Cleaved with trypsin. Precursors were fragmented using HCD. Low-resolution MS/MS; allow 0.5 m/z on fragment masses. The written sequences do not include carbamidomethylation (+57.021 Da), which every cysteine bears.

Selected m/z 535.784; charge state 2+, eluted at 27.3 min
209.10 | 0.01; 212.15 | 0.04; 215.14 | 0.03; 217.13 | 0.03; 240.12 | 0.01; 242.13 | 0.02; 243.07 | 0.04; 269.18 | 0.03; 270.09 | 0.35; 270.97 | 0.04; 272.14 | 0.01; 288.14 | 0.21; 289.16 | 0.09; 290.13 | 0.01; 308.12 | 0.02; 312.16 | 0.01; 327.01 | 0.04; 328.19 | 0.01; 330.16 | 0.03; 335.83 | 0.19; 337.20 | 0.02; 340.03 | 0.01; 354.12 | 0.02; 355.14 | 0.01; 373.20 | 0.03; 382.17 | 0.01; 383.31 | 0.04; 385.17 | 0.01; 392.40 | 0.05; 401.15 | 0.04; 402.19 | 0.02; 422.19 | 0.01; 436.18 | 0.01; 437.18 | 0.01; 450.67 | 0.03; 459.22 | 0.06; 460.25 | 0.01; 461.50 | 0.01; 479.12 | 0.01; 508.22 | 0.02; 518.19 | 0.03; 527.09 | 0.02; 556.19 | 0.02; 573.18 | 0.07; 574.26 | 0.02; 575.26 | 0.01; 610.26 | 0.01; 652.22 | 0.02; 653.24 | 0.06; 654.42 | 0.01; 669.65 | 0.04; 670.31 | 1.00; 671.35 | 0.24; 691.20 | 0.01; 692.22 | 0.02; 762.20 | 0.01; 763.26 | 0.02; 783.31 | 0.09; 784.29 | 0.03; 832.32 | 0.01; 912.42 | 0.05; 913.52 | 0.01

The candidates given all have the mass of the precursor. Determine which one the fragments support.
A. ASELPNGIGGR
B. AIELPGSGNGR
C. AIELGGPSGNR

A. Matches among the b and y ions: 12 for A, 0 for B and 1 for C.

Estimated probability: 0.99
Labelled peaks: y7 670.31, b3-H2O 270.09, y7 isotope 671.35, b3 288.14, y7++ 335.83, y3 289.16, y8 783.31, y6 573.18, y5 459.22, y7-NH3 653.24, y9 912.42, y8++ 392.40, b4 401.15, a4 373.20, y8 isotope 784.29, y2-NH3 215.14, y4 402.19, y6-NH3 556.19, y6 isotope 574.26, y9 isotope 913.52, y7-NH3 isotope 654.42, y5 isotope 460.25